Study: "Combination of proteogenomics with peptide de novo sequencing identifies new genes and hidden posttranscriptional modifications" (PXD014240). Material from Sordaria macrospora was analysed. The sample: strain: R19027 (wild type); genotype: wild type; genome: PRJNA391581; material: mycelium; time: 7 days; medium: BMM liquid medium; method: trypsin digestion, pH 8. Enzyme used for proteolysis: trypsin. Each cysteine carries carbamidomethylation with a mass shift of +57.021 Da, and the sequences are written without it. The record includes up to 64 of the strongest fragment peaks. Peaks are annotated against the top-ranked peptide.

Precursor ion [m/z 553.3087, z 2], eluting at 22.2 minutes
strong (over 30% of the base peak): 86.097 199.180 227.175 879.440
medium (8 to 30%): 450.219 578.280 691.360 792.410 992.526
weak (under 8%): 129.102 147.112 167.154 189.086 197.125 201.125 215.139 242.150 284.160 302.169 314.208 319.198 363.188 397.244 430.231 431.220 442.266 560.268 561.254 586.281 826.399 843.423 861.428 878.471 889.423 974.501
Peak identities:
* 147.112 = y1 +K
* 363.188 = y3 +SE
* 450.219 = y4 +S
* 578.280 = y5 +Q
* 691.360 = y6 +L
* 792.410 = y7 +T
* 879.440 = y8 +S
* 992.526 = y9 +L
* 227.175 = b2 +LL
* 314.208 = b3 +S
* 129.102 = y1-H2O
* 560.268 = y5-H2O
* 561.254 = y5-NH3
* 861.428 = y8-H2O
* 431.220 = y8-H2O 2+
* 397.244 = b4-H2O
* 199.180 = a2
* 189.086 = ST internal
* 201.125 = LS internal
* 215.139 = TL internal
* 242.150 = LQ internal
* 284.160 = LST-H2O internal
* 302.169 = LST internal
* 430.231 = STLQ internal
* 86.097 = immonium L/I
Sequence: LLSTLQSSEK (confidence 99%)
Formula: C47H84N12O18
Precursor mass error: +0.2 ppm
Share of listed intensity explained: 95%
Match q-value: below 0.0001
Protein: Sacsin/Nov domain-containing protein (SMACR_02656, A0A8S9A0A3)
Protein positions: 1141-1150
Taxon: Sordaria macrospora
Measured neutral mass: 1104.603 Da
Order taken from the database: S8-E9